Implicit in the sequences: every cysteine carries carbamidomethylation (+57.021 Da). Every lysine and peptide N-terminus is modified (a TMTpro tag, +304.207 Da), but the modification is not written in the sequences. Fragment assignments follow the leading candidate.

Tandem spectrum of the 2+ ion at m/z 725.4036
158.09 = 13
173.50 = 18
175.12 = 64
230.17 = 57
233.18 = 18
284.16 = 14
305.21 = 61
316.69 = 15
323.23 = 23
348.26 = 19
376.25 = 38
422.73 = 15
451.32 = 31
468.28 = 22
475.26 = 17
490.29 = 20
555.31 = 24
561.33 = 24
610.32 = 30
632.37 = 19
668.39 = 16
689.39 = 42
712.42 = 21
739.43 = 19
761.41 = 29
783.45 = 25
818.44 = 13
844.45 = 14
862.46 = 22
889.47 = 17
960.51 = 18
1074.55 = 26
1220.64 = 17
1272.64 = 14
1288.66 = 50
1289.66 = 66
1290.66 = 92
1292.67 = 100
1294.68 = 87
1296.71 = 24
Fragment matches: {"y1": 175.12, "y5": 475.26, "y7": 689.39, "y8": 818.44, "y9": 889.47, "y10": 960.51, "y11": 1074.55, "b1": 376.25, "b2": 490.29, "b3": 561.33, "b4": 632.37, "b5": 761.41, "b6": 862.46, "y1-NH3": 158.09, "b6-H2O": 844.45, "a1": 348.26, "cleaved tag": 305.21}
ID: ANAAETISAAAR
Conf.: 0.99
Close rivals: none found
Molecular formula: C54[13C]7H105N17[15N]2O21 | Precursor error: +1.3 ppm | Backbone bonds with an ion: 8 of 11 | Taxon: Rattus norvegicus | Order not shown by the fragments: S8-A11

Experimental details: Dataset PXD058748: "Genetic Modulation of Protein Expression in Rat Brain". Origin (species): Rattus norvegicus. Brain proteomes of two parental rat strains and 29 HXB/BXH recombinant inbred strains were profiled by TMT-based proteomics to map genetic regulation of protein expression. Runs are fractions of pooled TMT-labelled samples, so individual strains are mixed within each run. Sample conditions: material: whole brain. The sample was digested using trypsin. Mass spectrometer: Orbitrap Fusion. Fragmentation method: HCD.